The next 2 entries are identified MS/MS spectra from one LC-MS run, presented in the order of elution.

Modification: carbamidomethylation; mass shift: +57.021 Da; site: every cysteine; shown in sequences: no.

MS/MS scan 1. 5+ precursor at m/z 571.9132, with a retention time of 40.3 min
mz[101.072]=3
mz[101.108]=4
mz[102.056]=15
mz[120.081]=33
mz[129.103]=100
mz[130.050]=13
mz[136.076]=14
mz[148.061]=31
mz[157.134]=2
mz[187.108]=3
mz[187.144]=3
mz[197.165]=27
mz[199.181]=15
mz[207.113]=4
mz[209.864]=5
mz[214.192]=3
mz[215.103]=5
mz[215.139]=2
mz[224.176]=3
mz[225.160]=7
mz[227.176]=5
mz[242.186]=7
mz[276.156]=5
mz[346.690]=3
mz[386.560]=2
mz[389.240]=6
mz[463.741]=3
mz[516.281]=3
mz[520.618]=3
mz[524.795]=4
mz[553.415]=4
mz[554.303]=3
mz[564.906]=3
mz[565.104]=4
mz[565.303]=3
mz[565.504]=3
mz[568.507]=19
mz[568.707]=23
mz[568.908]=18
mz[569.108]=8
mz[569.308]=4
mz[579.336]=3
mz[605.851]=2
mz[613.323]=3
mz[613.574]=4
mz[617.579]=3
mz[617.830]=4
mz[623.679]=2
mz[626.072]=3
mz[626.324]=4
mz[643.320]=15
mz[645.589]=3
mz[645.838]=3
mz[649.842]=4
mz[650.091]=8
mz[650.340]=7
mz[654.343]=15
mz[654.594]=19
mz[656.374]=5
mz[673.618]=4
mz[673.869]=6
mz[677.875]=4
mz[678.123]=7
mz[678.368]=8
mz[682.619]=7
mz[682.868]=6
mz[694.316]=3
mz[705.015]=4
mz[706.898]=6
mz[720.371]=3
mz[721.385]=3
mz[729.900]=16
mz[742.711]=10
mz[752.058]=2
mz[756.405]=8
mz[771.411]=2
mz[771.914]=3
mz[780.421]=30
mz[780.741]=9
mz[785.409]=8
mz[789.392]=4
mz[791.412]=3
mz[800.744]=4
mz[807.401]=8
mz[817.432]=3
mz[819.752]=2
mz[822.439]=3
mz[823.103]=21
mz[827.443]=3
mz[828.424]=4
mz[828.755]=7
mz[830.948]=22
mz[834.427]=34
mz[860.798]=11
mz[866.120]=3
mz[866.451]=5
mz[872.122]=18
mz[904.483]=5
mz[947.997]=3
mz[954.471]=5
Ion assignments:
| m/z | ion |
|---|---|
| 148.061 | y1 +E |
| 276.156 | y2 +K |
| 389.240 | y3 +I |
| 579.336 | y9++ |
| 386.560 | y9+++ |
| 729.900 | y12++ +TAE |
| 780.421 | y13++ +T |
| 520.618 | y13+++ |
| 830.948 | y14++ +T |
| 554.303 | y14+++ |
| 904.483 | y15++ +F |
| 947.997 | y16++ +S |
| 800.744 | y20+++ |
| 834.427 | y21+++ +T |
| 872.122 | y22+++ +L |
| 242.186 | b2 +KI |
| 524.795 | b9++ |
| 823.103 | b21+++ |
| 860.798 | b22+++ +I |
| 130.050 | y1-H2O |
| 721.385 | y12-NH3++ |
| 771.411 | y13-H2O++ |
| 771.914 | y13-NH3++ |
| 822.439 | y14-NH3++ |
| 224.176 | b2-H2O |
| 225.160 | b2-NH3 |
| 516.281 | b9-NH3++ |
| 101.108 | a1 |
| 214.192 | a2 |
| 568.507 | p-NH3^5 |
| 187.144 | LT-CO internal |
| 199.181 | IL-CO internal |
| 215.139 | LT internal |
| 227.176 | IL internal |
| 102.056 | immonium E |
| 120.081 | immonium F |
| 136.076 | immonium Y |
| 568.707 | p-NH3^5 13C |
| 568.908 | p-NH3^5 13C2 |
| 569.108 | p-NH3^5 13C3 |
Match: KILTERGYSFTTTAEREIVRDIKE
Match confidence: 99%
Lower-ranked matches: -
Modifications: none; Mass error: +3.8 ppm; Intensity explained: 50%

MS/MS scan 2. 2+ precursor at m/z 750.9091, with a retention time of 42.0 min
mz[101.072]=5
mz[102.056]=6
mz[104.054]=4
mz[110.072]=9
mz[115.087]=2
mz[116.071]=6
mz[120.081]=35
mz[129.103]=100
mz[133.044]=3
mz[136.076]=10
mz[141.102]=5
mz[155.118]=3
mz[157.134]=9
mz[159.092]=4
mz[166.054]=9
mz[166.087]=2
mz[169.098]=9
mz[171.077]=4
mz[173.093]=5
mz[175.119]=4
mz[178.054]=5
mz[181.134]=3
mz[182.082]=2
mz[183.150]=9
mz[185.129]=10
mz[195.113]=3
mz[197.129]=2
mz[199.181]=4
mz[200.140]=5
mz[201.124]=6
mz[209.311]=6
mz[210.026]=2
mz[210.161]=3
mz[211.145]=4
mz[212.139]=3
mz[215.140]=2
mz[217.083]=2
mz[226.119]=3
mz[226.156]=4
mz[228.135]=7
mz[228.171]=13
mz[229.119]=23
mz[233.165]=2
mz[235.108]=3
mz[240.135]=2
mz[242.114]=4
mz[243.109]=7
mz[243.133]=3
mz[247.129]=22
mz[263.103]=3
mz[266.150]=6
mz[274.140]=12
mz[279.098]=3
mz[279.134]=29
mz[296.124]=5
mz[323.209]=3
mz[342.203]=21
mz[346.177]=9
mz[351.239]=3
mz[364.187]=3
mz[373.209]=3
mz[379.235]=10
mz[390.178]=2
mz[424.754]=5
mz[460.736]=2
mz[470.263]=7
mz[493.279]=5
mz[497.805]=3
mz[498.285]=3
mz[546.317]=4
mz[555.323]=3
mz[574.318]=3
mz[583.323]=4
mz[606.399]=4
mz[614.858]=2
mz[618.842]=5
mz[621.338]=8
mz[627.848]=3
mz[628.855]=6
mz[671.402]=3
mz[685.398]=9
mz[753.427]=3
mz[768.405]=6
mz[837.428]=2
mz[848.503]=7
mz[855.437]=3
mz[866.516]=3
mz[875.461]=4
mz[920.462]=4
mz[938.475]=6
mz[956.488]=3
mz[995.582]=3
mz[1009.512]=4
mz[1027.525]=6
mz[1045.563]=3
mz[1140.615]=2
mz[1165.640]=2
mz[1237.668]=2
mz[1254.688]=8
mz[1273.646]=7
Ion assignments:
| m/z | ion |
|---|---|
| 247.129 | y2 +LD |
| 1273.646 | y12 |
| 228.171 | b2 +KV |
| 606.399 | b6 |
| 848.503 | b8 +NQ |
| 424.754 | b8++ |
| 498.285 | b9++ +F |
| 1254.688 | b12 +STA |
| 627.848 | b12++ |
| 229.119 | y2-H2O |
| 210.161 | b2-H2O |
| 211.145 | b2-NH3 |
| 1165.640 | b11-H2O |
| 583.323 | b11-H2O++ |
| 1237.668 | b12-NH3 |
| 618.842 | b12-H2O++ |
| 266.150 | PPA internal |
| 373.209 | STAL internal |
| 379.235 | PPAI internal |
| 390.178 | NQF internal |
| 493.279 | PPAIN internal |
| 621.338 | PPAINQ internal |
| 101.072 | immonium Q |
| 120.081 | immonium F |
Match: KVPPAINQFSTALD
Match confidence: 90%
Lower-ranked matches: -
Modifications: none; Mass error: +3.5 ppm; Intensity explained: 29%

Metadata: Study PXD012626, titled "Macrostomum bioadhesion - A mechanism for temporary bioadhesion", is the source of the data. This sample is of Macrostomum lignano origin. The study identifies the proteins behind temporary adhesion in the flatworm Macrostomum lignano. Adhesive footprints from intact and tail-amputated worms, deglycosylated tail tissue, and lectin PNA pull-downs with blocked-lectin controls were analysed by LC-MS/MS after digestion with different proteases. Recorded for this sample: strain: DV1; material: tail tissue; extract: deglycosylated. Protein digestion was performed with Lys-N. How were the spectra acquired? On Q Exactive, using HCD.